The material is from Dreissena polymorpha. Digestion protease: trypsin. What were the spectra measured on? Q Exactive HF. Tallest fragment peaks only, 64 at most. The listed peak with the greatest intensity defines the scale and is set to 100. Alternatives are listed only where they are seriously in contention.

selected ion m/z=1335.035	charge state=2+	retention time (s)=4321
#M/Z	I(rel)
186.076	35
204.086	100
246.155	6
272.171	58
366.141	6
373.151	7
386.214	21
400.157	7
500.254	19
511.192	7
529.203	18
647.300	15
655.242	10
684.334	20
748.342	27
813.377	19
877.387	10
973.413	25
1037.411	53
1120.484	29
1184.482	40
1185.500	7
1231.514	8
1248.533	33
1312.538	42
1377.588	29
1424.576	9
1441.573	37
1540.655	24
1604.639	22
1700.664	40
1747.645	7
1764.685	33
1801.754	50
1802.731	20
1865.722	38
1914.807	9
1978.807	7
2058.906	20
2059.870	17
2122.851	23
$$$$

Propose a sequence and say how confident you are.
1) GSSWEGSLTC[Carbamidomethyl]YEQFC[Carbamidomethyl]ETM[Oxidation]NNPR - very high

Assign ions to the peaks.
{"y2": 272.17, "y8": 1037.41, "y10": 1312.54, "y9": 1184.48, "y14": 1865.72, "y11": 1441.57, "y13": 1764.69, "y10-CH4SO": 1248.53, "y9-CH4SO": 1120.48, "y11-CH4SO": 1377.59, "y6": 748.34, "y8-CH4SO": 973.41, "y12-CH4SO": 1540.66, "y17": 2122.85, "y12": 1604.64, "y3": 386.21, "y4": 500.25, "b5-H2O": 529.20, "y5": 647.30, "y7": 877.39, "y11-NH3": 1424.58, "y15-CH4SO": 1914.81, "internal WEG": 373.15, "y13-NH3": 1747.65, "y15": 1978.81, "b4-H2O": 400.16}

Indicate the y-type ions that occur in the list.
y2, y3, y4, y5, y6, y7, y8, y9, y10, y11, y12, y13, y14, y15 and y17.